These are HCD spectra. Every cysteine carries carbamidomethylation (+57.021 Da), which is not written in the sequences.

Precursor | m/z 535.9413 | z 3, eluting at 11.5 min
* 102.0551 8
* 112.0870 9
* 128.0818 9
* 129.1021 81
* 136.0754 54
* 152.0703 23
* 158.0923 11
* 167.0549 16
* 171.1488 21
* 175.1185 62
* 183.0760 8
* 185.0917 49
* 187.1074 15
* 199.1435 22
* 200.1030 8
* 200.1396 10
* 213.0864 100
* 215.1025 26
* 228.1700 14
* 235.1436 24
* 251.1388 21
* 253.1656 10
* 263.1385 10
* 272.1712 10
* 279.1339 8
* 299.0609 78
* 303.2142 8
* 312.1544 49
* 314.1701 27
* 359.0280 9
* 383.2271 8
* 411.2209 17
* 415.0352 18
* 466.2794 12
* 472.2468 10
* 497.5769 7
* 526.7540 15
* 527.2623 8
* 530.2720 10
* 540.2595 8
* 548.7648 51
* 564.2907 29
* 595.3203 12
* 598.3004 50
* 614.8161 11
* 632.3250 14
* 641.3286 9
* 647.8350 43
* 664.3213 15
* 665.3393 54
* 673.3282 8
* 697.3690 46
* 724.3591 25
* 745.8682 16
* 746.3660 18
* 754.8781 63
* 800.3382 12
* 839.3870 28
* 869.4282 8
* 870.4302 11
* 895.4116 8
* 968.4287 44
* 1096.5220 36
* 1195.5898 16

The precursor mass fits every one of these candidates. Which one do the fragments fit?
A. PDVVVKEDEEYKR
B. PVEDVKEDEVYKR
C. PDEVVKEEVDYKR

A = PDVVVKEDEEYKR.

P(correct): 99%
Annotation: {"y1": 175.1185, "y2": 303.2142, "y3": 466.2794, "y4": 595.3203, "y5": 724.3591, "y6": 839.3870, "y7": 968.4287, "y8": 1096.5220, "y8^2+": 548.7648, "y9": 1195.5898, "y9^2+": 598.3004, "y10^2+": 647.8350, "y11^2+": 697.3690, "y12^2+": 754.8781, "b2": 213.0864, "b3": 312.1544, "b4": 411.2209, "y1-NH3": 158.0923, "y12-H2O^2+": 745.8682, "y12-NH3^2+": 746.3660, "a2": 185.0917, "a4": 383.2271, "p-NH3^3+": 530.2720, "VV-CO internal": 171.1488, "DV-CO internal": 187.1074, "VV internal": 199.1435, "DV internal": 215.1025, "VK internal": 228.1700, "DVV internal": 314.1701, "Imm-E": 102.0551, "Imm-R-NH3": 112.0870, "Imm-Y": 136.0754}